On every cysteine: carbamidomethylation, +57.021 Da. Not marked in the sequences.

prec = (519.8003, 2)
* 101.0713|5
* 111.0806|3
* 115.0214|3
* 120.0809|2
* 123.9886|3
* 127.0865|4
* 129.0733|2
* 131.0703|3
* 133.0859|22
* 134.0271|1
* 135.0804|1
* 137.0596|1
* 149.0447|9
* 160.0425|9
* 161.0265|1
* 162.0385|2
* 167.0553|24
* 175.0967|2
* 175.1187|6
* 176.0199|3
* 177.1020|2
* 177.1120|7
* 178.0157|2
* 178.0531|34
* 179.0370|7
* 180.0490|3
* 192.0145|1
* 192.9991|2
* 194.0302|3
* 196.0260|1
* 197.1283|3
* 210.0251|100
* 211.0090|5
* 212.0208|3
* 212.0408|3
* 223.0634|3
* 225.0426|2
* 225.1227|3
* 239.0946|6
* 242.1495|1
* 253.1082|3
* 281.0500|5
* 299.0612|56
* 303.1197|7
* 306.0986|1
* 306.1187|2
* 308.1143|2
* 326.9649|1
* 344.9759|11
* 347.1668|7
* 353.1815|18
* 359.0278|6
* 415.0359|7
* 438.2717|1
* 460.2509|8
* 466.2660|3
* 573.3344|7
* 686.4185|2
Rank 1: (pyro)-QLQLLIGDR
Match probability: 90%
Modified residues: cyclisation to pyroglutamate on the N-terminus
Chemical formula: C46H79N13O14
Calculated monoisotopic mass: 1037.5869 Da
Mass error: -0.9 ppm
Backbone bonds with an ion: 6 of 8
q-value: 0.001
Peak labels: 101.07 -> imm. Q, 175.12 -> y1, 197.13 -> a2, 225.12 -> b2, 347.17 -> y3, 353.18 -> b3, 438.27 -> a4, 460.25 -> y4, 466.27 -> b4, 573.33 -> y5, 686.42 -> y6

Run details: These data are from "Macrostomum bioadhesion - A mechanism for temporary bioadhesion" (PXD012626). Sample species: Macrostomum lignano. Conditions of this sample: strain: DV1; material: adhesive footprints. enzyme=trypsin. The instrument was Q Exactive, and the fragmentation method was HCD.